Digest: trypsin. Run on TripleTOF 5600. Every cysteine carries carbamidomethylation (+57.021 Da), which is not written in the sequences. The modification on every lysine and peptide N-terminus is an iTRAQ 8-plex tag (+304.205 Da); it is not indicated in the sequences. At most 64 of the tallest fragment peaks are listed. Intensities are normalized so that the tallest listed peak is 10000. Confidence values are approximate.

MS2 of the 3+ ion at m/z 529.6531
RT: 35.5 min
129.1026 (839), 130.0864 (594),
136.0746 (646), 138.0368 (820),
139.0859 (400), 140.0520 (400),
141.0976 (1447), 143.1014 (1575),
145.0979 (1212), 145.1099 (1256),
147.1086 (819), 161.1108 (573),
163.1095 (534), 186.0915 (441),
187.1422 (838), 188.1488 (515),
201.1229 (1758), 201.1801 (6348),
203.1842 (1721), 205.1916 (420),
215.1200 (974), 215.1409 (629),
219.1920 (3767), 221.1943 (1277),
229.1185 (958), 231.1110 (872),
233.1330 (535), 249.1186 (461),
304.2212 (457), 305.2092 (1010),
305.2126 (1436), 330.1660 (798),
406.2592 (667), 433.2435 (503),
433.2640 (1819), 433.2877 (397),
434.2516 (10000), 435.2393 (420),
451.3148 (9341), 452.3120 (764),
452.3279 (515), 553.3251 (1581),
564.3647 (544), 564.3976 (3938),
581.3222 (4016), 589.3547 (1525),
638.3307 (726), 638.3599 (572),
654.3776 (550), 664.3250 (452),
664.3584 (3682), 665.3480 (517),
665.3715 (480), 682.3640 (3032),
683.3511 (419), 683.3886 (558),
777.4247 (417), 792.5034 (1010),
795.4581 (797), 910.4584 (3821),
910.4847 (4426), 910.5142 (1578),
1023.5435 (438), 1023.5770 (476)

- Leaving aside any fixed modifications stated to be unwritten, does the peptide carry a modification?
  No, none to report.

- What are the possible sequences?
  EFTLDLLK 99%

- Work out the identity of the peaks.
  y1+ (451.3148), y2+ (564.3976), y4+ (792.5034), b1+ (434.2516), b2+ (581.3222), b3+ (682.3640), b4+ (795.4581), b5+ (910.4847), b6+ (1023.5770), b3-H2O+ (664.3584), b4-H2O+ (777.4247), a1+ (406.2592), a2+ (553.3251), a3+ (654.3776), int(LD-CO) (201.1229), int(LD) (229.1185), int(TLD) (330.1660), intact tag (305.2092)

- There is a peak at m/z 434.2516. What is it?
  m/z 434.2516 = b1+; the first residue (E), charge 1+.

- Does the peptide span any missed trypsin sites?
  No site was missed.

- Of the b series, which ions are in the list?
  b1, b2, b3, b4, b5 and b6.

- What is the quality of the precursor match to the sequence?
  Theoretical m/z = 529.6586, thus error = -10.4 ppm.